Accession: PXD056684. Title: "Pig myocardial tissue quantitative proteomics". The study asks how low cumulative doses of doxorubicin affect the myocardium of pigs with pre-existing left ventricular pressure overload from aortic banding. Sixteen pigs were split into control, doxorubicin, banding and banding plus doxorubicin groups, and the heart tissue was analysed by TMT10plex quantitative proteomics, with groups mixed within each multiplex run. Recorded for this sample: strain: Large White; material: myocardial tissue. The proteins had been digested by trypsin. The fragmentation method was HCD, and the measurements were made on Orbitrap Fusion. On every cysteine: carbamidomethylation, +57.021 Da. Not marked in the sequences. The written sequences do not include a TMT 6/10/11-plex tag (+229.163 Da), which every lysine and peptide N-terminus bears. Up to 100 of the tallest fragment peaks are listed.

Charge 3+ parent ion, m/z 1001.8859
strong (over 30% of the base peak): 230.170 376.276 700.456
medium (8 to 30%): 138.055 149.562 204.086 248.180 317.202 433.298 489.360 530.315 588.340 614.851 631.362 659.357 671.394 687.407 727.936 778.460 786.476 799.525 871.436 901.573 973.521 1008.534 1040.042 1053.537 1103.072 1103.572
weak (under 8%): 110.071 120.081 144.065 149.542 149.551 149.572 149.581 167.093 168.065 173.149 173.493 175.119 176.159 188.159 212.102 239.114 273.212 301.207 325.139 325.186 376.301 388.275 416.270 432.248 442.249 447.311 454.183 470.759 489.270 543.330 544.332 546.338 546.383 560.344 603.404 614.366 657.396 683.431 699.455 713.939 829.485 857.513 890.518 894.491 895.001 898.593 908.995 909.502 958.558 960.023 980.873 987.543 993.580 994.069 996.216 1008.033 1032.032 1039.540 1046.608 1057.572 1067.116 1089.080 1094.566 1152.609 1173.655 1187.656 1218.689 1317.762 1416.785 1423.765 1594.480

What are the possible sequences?
SVNEPDKLLTTCECVVPNLK, very strong

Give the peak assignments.
PN internal 212.10, tag ion 230.17, b1 317.20, PNL internal 325.19, y1 376.28, a2 388.28, b2 416.27, y2 489.36, b3 530.32, y3 603.40, b7++ 614.85, a4 631.36, b4 659.36, b8++ 671.39, y4-NH3 683.43, y4 700.46, b9++ 727.94, b10++ 778.46, y5 799.53, b6 871.44, y6 898.59, b12++ 909.00, b12++ 13C 909.50, b13++ 973.52, precursor-NH3+++ 996.22, b14++ 1053.54, y14++ 1067.12, b15-NH3++ 1094.57, b15++ 1103.07, b15++ 13C 1103.57, b16++ 1152.61

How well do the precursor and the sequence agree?
A theoretical m/z of 1001.8869 puts the error at -1.0 ppm.

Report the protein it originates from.
Titin (A0A480SN35), residues 10528 to 10547 (other genes whose proteins hold it: 19).

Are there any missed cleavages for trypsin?
1 in total, after K7.

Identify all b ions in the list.
b1, b2, b3, b4, b6, b7, b8, b9, b10, b12, b13, b14, b15 and b16.